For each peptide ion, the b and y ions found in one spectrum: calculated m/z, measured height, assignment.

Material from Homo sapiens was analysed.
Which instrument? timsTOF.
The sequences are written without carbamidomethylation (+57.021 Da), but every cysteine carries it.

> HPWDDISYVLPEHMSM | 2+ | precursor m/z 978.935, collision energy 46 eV
235.119: 85 b2
368.131: 18 y3
421.198: 51 b3
505.190: 48 y4
536.225: 34 b4
634.232: 15 y5
651.252: 41 b5
731.285: 100 y6
764.336: 19 b6
844.369: 42 y7
851.368: 31 b7
943.438: 50 y8
1014.432: 24 b8
1113.500: 40 b9
1193.533: 37 y10
1226.584: 48 b10
1421.644: 42 y12
1452.679: 27 b12

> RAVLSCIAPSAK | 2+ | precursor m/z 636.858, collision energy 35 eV
402.235: 87 y4
440.298: 47 b4
473.272: 100 y5
527.330: 48 b5
586.356: 68 y6
687.361: 27 b6
800.445: 71 b7
871.482: 42 b8
1055.567: 31 b10

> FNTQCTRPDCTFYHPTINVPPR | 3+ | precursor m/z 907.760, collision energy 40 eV
515.793: 58 y9²⁺
695.420: 49 y6
893.520: 38 y8
907.438: 7 y15²⁺
908.404: 64 b7
914.880: 100 b14²⁺

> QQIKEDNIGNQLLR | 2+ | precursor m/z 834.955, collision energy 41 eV
370.208: 49 b3
700.410: 62 y6
742.373: 48 b6
813.494: 43 y7
927.537: 8 y8
969.500: 100 b8
1171.607: 39 y10
1299.702: 40 y11
1412.786: 51 y12

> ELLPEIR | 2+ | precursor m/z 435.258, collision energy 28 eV
243.134: 7 b2
288.203: 21 y2
417.246: 20 y3
514.298: 100 y4
627.382: 50 y5
740.466: 8 y6

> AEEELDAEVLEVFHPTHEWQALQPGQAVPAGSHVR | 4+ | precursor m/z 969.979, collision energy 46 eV
330.130: 100 b3
362.198: 93 y7²⁺
459.172: 45 b4
555.300: 89 y5
572.256: 25 b5
626.337: 21 y6
652.347: 93 y13²⁺
723.390: 76 y7
744.408: 64 y15²⁺
758.320: 19 b7
822.458: 65 y8
887.363: 34 b8
893.495: 33 y9
1175.628: 24 y12

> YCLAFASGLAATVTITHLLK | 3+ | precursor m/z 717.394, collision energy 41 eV
260.197: 100 y2
324.101: 35 b2
510.340: 53 y4
825.519: 42 y7
857.499: 72 y17²⁺
1025.635: 72 y9
1096.672: 56 y10
1167.710: 58 y11